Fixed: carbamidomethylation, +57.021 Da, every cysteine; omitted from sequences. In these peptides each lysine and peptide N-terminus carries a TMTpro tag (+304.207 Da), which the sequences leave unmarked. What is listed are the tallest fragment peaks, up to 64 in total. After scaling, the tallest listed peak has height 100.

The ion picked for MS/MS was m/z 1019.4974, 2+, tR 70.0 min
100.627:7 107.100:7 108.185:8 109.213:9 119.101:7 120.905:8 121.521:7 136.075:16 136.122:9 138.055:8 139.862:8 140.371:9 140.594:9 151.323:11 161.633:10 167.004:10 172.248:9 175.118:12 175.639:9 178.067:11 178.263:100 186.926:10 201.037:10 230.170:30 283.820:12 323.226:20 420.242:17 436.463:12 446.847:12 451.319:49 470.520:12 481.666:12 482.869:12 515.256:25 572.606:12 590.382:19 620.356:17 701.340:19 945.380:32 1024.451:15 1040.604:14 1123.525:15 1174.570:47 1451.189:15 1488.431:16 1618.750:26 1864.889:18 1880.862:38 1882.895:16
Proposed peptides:
1. DSLEDCVTIWGPEGR, probability 99%
Calculated monoisotopic mass: 2036.9798 Da
Precursor error: +0.2 ppm
Intensity explained: 23%
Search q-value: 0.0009
Protein match: C-type mannose receptor 2 (Mrc2, Q64449)
Organism: Mus musculus
Fragment matches: y1 175.118, b1 420.242, y5 515.256, b3 620.356, y6 701.340, b6 1024.451, b7 1123.525, y10 1174.570, y14 1618.750

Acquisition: The sample originates from Mus musculus. Sample details: material: heart. The proteins were cleaved with trypsin. Fragment spectra were generated by HCD and measured on Orbitrap Fusion Lumos.